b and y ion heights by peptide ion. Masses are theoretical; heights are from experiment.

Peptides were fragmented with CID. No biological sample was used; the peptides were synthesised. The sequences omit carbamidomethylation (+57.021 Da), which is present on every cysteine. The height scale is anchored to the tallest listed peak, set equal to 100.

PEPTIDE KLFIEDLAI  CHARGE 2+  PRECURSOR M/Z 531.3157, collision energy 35
203.139	10	y2
242.186	2	b2
316.194	1	b5^2+
316.223	1	y3
373.708	1	b6^2+
389.255	5	b3
430.250	7	b7^2+
431.250	7	y4
465.768	39	b8^2+
502.339	17	b4
560.293	10	y5
631.381	13	b5
673.377	5	y6
746.408	5	b6
820.445	3	y7
859.492	37	b7
930.529	100	b8
933.529	1	y8

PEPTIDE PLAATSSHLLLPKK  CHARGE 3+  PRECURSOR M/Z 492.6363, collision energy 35
147.113	2	y1
211.144	16	b2
243.176	1	y4^2+
275.208	1	y2
282.181	5	b3
353.218	4	b4
356.260	1	y6^2+
372.261	12	y3
383.198	21	b8^2+
424.789	4	y7^2+
439.740	18	b9^2+
454.266	3	b5
468.305	4	y8^2+
496.282	3	b10^2+
511.821	3	y9^2+
541.298	1	b6
552.824	4	b11^2+
562.345	10	y10^2+
597.864	12	y11^2+
598.429	24	y5
601.351	11	b12^2+
628.330	1	b7
633.382	100	y12^2+
665.398	8	b13^2+
689.924	36	y13^2+
711.513	9	y6
765.389	4	b8
848.572	1	y7
878.473	1	b9
935.604	1	y8
991.557	4	b10
1022.636	1	y9
1104.641	13	b11
1123.683	1	y10

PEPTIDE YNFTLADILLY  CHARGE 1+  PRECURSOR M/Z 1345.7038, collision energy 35
408.249	1	y3
425.182	1	b3
521.333	1	y4
526.230	2	b4
636.360	1	y5
639.314	3	b5
707.397	2	y6
710.351	2	b6
820.482	2	y7
825.378	6	b7
921.529	15	y8
938.462	25	b8
1051.546	54	b9
1068.598	1	y9
1164.630	100	b10
1182.641	2	y10

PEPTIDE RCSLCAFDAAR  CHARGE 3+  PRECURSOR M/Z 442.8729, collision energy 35
159.073	5	b2^2+
159.100	5	y3^2+
175.119	13	y1
246.156	20	y2
259.131	13	b4^2+
290.148	42	y5^2+
317.139	29	b2
317.193	29	y3
325.666	33	y6^2+
339.147	65	b5^2+
374.665	56	b6^2+
404.171	18	b3
405.682	37	y7^2+
432.220	100	y4
448.199	11	b7^2+
462.224	5	y8^2+
505.713	38	b8^2+
505.740	38	y9^2+
517.255	40	b4
541.231	37	b9^2+
576.750	10	b10^2+
579.289	82	y5
585.755	13	y10^2+
650.326	72	y6
677.286	20	b5
748.323	40	b6
810.356	8	y7
895.391	1	b7
923.440	1	y8
1010.418	1	b8
1010.472	1	y9

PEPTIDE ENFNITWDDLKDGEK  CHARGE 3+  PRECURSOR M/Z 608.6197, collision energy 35
244.093	4	b2
276.155	1	y2
333.177	22	y3
345.195	19	y6^2+
391.161	1	b3
402.709	15	y7^2+
448.204	11	y4
460.222	43	y8^2+
505.204	2	b4
553.262	84	y9^2+
576.299	10	y5
603.786	27	y10^2+
618.288	1	b5
660.328	100	y11^2+
688.828	1	b11^2+
689.383	14	y6
717.349	94	y12^2+
719.336	1	b6
746.341	3	b12^2+
790.883	62	y13^2+
804.410	16	y7
839.373	1	b14^2+
847.905	3	y14^2+
905.415	1	b7
919.437	68	y8
1020.442	1	b8
1105.516	1	y9
1135.469	1	b9

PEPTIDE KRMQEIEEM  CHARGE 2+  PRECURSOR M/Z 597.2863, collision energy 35
272.655	1	b4^2+
279.101	12	y2
285.203	4	b2
337.176	4	b5^2+
393.718	8	b6^2+
408.144	7	y3
416.244	4	b3
458.239	32	b7^2+
521.228	4	y4
522.761	100	b8^2+
533.239	42	y8^2+
544.302	17	b4
650.270	2	y5
673.345	24	b5
778.329	1	y6
786.429	65	b6
909.369	2	y7
915.472	71	b7
1044.514	10	b8
1065.470	4	y8

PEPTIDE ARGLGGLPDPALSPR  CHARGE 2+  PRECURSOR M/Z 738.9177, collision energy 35
228.146	1	b2
272.172	1	y2
285.167	1	b3
313.193	1	b7^2+
359.204	1	y3
361.719	1	b8^2+
378.206	1	y7^2+
398.251	1	b4
419.233	1	b9^2+
455.272	1	b5
472.288	1	y4
483.274	1	y9^2+
503.277	1	b11^2+
512.294	1	b6
540.296	1	y11^2+
543.325	1	y5
603.336	1	b13^2+
625.349	2	y13^2+
625.378	2	b7
640.378	100	y6
703.399	1	y14^2+
755.405	1	y7
837.458	94	b9
852.457	3	y8
934.510	1	b10
965.541	1	y9
1005.548	1	b11
1022.563	1	y10
1079.584	1	y11
1118.632	1	b12
1192.668	1	y12
1205.664	1	b13
1249.690	2	y13
1302.716	1	b14

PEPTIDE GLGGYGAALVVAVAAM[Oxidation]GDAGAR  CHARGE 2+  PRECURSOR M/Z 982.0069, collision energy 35
303.178	3	y3
374.215	15	y4
448.219	2	b5
489.242	4	y5
503.243	1	y11^2+
505.241	2	b6
546.263	19	y6
552.777	1	y12^2+
576.278	2	b7
602.311	2	y13^2+
647.315	6	b8
693.298	24	y7
694.372	5	y15^2+
758.401	1	y17^2+
760.399	15	b9
764.336	76	y8
835.373	100	y9
859.467	38	b10
868.443	4	y19^2+
896.954	5	y20^2+
934.441	68	y10
953.496	8	y21^2+
958.536	38	b11
1005.478	78	y11
1029.573	38	b12
1104.547	100	y12
1128.641	47	b13
1199.678	40	b14
1203.615	64	y13
1270.715	17	b15
1316.699	35	y14
1387.736	20	y15
1417.751	21	b16
1458.773	5	y16
1474.772	4	b17
1515.795	10	y17
1589.799	10	b18
1660.836	9	b19
1678.858	1	y18
1717.858	2	b20
1788.895	5	b21

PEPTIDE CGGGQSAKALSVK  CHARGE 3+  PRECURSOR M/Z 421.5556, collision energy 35
147.113	7	y1
167.110	2	y3^2+
218.059	7	b2
223.652	1	y4^2+
246.181	3	y2
259.171	2	y5^2+
275.081	4	b3
323.218	6	y6^2+
332.102	3	b4
333.213	6	y3
358.737	5	y7^2+
373.666	4	b8^2+
402.253	18	y8^2+
446.297	5	y4
460.161	4	b5
466.282	10	y9^2+
494.793	21	y10^2+
509.243	7	b11^2+
517.334	18	y5
523.304	100	y11^2+
547.193	3	b6
551.814	49	y12^2+
618.230	2	b7
645.429	5	y6
716.466	1	y7
746.325	1	b8
803.499	1	y8
817.362	1	b9
930.446	1	b10
931.557	1	y9
1017.478	1	b11

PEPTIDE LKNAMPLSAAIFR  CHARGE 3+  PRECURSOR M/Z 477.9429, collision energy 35
175.119	4	y1
214.137	1	b4^2+
218.139	2	y3^2+
242.186	11	b2
253.658	4	y4^2+
279.657	8	b5^2+
289.176	10	y5^2+
322.187	33	y2
328.183	10	b6^2+
332.692	31	y6^2+
356.229	1	b3
384.725	50	b7^2+
389.235	2	y7^2+
427.266	7	b4
435.271	71	y3
437.761	100	y8^2+
463.760	29	b9^2+
499.279	33	b10^2+
503.281	8	y9^2+
506.309	82	y4
538.800	2	y10^2+
555.821	47	b11^2+
558.307	54	b5
577.346	32	y5
595.821	5	y11^2+
629.355	6	b12^2+
655.360	4	b6
659.869	3	y12^2+
664.378	63	y6
768.444	21	b7
777.462	4	y7
855.476	7	b8
874.515	6	y8
926.513	3	b9
997.550	2	b10
1005.555	1	y9